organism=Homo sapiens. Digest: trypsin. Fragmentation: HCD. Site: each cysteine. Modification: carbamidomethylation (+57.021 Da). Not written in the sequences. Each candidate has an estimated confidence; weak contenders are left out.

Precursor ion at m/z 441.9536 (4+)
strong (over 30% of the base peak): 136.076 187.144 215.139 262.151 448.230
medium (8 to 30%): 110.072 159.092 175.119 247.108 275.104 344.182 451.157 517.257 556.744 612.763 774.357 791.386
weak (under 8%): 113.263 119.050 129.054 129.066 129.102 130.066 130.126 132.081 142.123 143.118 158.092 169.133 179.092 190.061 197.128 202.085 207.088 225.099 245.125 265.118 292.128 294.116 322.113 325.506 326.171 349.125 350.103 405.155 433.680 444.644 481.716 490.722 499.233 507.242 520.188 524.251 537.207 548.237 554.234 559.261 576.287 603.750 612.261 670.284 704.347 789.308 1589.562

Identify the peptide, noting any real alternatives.
1) TLEYQDSHSQQWSR, probability 99%

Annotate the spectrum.
110.072  imm H
136.076  imm Y
158.092  y1-NH3
159.092  imm W
175.119  y1
187.144  a2
197.128  b2-H2O
207.088  int(SH-H2O)
215.139  b2
225.099  int(SH)
245.125  y2-NH3
262.151  y2
292.128  int(YQ)
326.171  b3-H2O
344.182  b3
448.230  y3
499.233  y8-H2O^2
507.242  b4
556.744  y9-H2O^2
559.261  y4-NH3
576.287  y4
704.347  y5
774.357  y6-NH3
791.386  y6

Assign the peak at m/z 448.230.
m/z 448.230 corresponds to y3, i.e. the last 3 residues (WSR), charge 1+.

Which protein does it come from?
Apoptosis facilitator Bcl-2-like protein 14 (BCL2L14, Q9BZR8), residues 119 to 132.